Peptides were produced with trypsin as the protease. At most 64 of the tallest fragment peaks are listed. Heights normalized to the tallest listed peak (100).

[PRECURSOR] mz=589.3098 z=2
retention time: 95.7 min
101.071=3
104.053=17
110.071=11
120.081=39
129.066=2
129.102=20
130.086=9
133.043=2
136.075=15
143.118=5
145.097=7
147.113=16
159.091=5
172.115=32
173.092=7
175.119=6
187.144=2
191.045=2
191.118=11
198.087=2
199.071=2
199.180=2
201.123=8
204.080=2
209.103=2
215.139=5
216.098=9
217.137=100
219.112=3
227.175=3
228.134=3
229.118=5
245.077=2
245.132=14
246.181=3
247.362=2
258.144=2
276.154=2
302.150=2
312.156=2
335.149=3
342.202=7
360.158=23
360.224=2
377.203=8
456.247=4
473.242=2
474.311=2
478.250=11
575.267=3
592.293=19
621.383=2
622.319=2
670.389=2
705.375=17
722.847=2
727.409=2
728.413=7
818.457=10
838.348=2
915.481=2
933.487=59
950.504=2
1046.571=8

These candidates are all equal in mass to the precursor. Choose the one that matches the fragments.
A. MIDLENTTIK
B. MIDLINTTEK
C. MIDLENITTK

B.

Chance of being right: 99%
Fragment matches: 104.05 M immonium, 129.10 y1-H2O, 130.09 y1-NH3, 147.11 y1, 198.09 internal NT-H2O, 199.18 internal LI-CO, 201.12 internal ID-CO, 216.10 internal NT, 217.14 a2, 227.18 internal LI, 228.13 internal IN, 229.12 internal ID, 245.13 b2, 258.14 y2-H2O, 276.15 y2, 342.20 internal IDL, 360.16 b3, 377.20 y3, 456.25 internal DLIN, 473.24 b4, 478.25 y4, 575.27 y5-NH3, 592.29 y5, 705.38 y6, 818.46 y7, 915.48 y8-H2O, 933.49 y8, 1046.57 y9